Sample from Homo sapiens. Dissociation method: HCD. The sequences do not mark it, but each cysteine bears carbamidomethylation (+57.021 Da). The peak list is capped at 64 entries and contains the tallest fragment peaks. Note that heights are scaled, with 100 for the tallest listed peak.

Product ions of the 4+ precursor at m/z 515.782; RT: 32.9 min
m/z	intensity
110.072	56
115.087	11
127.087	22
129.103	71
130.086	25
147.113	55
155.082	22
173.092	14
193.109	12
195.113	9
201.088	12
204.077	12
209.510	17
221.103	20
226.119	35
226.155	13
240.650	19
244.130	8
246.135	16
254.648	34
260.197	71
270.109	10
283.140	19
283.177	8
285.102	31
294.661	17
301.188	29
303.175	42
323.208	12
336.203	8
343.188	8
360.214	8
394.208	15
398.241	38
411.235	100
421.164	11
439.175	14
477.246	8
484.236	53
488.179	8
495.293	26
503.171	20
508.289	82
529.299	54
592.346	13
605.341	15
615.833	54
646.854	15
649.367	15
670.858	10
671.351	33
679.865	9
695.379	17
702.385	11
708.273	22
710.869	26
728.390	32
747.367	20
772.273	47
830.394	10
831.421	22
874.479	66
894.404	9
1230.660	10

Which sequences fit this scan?
KPQGPPPQGGNKPQGPPPPGK
Chance of being right: 99%
Close rivals: nothing close

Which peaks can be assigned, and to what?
{"127.087": "GP-CO internal", "129.103": "y(1)-H2O", "130.086": "y(1)-NH3", "147.113": "y(1)", "155.082": "GP internal", "195.113": "PP internal", "226.119": "PQ internal", "226.155": "b(2)", "246.135": "b(5)-NH3 2+", "254.648": "b(5) 2+", "283.140": "PQG internal", "283.177": "y(3)-H2O", "294.661": "b(6)-NH3 2+", "301.188": "y(3)", "303.175": "b(6) 2+", "336.203": "b(3)-H2O", "343.188": "b(7)-NH3 2+", "394.208": "b(4)-NH3", "398.241": "y(4)", "411.235": "b(4)", "477.246": "PQGPP internal", "495.293": "y(5)", "508.289": "b(5)", "592.346": "y(6)", "605.341": "b(6)", "615.833": "y(13) 2+", "649.367": "y(7)", "671.351": "y(14)-NH3 2+", "679.865": "y(14) 2+", "728.390": "y(15) 2+", "874.479": "y(9)", "1230.660": "y(13)"}

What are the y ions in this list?
y1, y3, y4, y5, y6, y7, y9, y13, y14 and y15.

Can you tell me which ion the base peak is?
The peak at m/z 411.235 belongs to b(4), i.e. the first 4 residues (KPQG), charge 1+.

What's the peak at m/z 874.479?
At m/z 874.479 the ion is y(9), which denotes the last 9 residues (PQGPPPPGK), charge 1+.

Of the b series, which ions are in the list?
b2, b4, b5 and b6.